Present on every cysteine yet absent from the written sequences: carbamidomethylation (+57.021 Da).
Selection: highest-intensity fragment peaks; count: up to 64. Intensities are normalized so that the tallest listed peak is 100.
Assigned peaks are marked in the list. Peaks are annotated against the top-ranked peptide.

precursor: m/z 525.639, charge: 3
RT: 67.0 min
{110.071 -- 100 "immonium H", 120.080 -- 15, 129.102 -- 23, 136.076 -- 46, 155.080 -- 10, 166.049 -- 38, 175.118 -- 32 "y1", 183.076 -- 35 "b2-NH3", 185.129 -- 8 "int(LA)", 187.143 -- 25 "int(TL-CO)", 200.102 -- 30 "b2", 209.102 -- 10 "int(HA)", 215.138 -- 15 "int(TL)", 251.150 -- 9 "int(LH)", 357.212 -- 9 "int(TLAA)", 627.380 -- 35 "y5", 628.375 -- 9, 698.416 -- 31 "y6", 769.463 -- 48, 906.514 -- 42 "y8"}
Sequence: AQTLAALHAAPEILR, probability 90%
Modifications: none; Molecular formula: C70H119N21O20; Monoisotopic mass: 1573.8940 Da; Share of listed intensity explained: 67%; Backbone bonds with an ion: 5 of 14; Neutral mass: 1573.895 Da; Order taken from the database: A1-Q2, T3-L7, H8-A9, P11-L14

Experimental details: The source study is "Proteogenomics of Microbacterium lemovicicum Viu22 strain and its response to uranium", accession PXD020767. The sample under study is from Microbacterium sp. LEw-1055. Experimental condition: strain: Viu22. Proteins were proteolysed with trypsin. Acquisition was done on Q Exactive HF.